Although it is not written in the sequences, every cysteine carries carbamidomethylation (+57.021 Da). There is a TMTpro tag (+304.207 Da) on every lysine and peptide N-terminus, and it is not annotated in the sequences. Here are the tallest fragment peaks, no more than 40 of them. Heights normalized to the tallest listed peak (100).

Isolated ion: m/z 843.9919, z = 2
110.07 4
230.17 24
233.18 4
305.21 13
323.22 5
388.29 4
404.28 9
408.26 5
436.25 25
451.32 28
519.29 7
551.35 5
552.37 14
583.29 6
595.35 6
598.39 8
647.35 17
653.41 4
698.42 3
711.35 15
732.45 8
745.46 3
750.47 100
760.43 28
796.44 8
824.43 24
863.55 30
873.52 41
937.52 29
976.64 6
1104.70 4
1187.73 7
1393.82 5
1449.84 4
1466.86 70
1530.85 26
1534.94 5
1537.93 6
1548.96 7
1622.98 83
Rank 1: MM(ox)QILPTTK (0.98)
Mods: oxidation on M2 | Formula: C62[13C]14H133N13[15N]4O20S2 | Backbone bonds with an ion: 8 of 8 | Order taken from the database: none
Annotated peaks:
451.32: y1+
552.37: y2+
653.41: y3+
750.47: y4+
863.55: y5+
976.64: y6+
1104.70: y7+
436.25: b1+
583.29: b2+
711.35: b3+
824.43: b4+
937.52: b5+
1187.73: y8-CH4SO+
519.29: b2-CH4SO+
647.35: b3-CH4SO+
760.43: b4-CH4SO+
873.52: b5-CH4SO+
408.26: a1+
796.44: a4+
305.21: tag ion

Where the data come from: The specimen is from Python bivittatus. Digestion protease: trypsin. Recorded on Q Exactive HF-X. Charge deconvolution was applied to those fragments whose charge was readable.